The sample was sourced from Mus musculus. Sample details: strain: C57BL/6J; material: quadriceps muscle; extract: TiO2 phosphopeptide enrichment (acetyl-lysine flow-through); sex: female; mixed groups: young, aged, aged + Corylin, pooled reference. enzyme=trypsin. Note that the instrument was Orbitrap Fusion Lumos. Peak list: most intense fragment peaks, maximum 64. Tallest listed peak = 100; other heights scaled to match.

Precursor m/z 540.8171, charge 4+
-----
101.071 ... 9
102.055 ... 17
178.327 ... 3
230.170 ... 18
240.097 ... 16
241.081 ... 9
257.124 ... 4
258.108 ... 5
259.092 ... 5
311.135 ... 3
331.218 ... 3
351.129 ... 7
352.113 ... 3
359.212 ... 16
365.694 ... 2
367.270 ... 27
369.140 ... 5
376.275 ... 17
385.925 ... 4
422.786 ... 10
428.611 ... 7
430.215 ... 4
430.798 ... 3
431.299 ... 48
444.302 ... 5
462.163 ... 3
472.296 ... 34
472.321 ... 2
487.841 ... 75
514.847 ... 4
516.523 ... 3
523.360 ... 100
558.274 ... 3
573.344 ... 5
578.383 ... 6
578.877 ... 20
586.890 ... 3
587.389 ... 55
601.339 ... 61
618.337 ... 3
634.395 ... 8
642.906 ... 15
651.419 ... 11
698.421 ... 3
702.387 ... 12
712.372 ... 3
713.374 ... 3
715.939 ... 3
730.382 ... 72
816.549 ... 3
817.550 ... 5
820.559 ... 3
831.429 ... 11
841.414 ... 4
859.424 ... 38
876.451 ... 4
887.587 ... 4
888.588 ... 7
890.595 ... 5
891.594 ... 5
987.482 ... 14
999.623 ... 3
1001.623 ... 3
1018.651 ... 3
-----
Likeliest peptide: (+229.16)-Q(+0.98)LEEEQQALQK(+229.16)K(+229.16) (prob. 99%)
Elemental formula: C86[13C]12H165N20[15N]3O30
Calculated mass: 2159.2406 Da
Precursor error: -0.6 ppm
Bonds covered: 11 of 11
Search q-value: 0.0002
From protein: Tropomyosin beta chain (Tpm2, P58774)
Species: Mus musculus
Measured neutral mass: 2159.239 Da
Peaks accounted for:
* 101.071 = Imm-Q
* 102.055 = Imm-E
* 230.170 = whole tag
* 240.097 = int. EQ-H2O
* 241.081 = int. EE-H2O
* 257.124 = int. QQ
* 258.108 = int. EQ
* 259.092 = int. EE
* 331.218 = a1
* 359.212 = b1
* 367.270 = y2++
* 376.275 = y1
* 422.786 = y3-NH3++
* 431.299 = y3++
* 444.302 = a2
* 472.296 = b2
* 487.841 = y4++
* 514.847 = y5-NH3++
* 523.360 = y5++
* 573.344 = a3
* 578.877 = y6-NH3++
* 587.389 = y6++
* 601.339 = b3
* 642.906 = y7-NH3++
* 651.419 = y7++
* 702.387 = a4
* 712.372 = b4-H2O
* 715.939 = y8++
* 730.382 = b4
* 831.429 = a5
* 841.414 = b5-H2O
* 859.424 = b5
* 987.482 = b6